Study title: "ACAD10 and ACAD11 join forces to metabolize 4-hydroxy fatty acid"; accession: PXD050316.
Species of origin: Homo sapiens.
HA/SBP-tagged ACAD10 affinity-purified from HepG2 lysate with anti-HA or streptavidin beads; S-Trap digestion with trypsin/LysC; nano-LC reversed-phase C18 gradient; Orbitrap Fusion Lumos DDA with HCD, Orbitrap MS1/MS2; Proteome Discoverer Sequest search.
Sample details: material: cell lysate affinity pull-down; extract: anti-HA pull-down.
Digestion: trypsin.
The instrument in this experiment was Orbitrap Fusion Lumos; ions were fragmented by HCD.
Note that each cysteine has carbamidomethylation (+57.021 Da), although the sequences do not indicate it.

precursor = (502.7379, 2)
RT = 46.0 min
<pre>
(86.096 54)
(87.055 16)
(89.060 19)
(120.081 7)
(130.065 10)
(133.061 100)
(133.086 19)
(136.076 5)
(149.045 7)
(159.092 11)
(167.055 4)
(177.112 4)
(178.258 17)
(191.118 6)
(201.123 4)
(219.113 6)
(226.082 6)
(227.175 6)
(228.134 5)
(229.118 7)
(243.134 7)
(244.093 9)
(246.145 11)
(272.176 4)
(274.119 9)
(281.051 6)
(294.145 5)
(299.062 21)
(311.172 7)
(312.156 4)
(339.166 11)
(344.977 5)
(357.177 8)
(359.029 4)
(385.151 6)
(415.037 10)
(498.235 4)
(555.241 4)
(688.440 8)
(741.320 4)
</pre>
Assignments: 86.096 [imm(L/I)], 87.055 [imm(N)], 133.061 [y1], 159.092 [imm(W)], 226.082 [b2-H2O], 228.134 [y2-H2O], 229.118 [y2-NH3], 243.134 [int LE], 244.093 [b2], 246.145 [y2], 274.119 [int SW], 339.166 [b3-H2O], 357.177 [b3], 555.241 [b5-H2O], 741.320 [b6-H2O]
Candidate: ENLESWLN
Reliability: 0.95
Lower-ranked matches: none found
Mods: none; Molecular formula: C44H65N11O16; Precursor error: +0.2 ppm; Explained intensity: 57%; Measured neutral mass: 1003.461 Da; Residues whose order the peaks leave open: E1-N2, E4-W6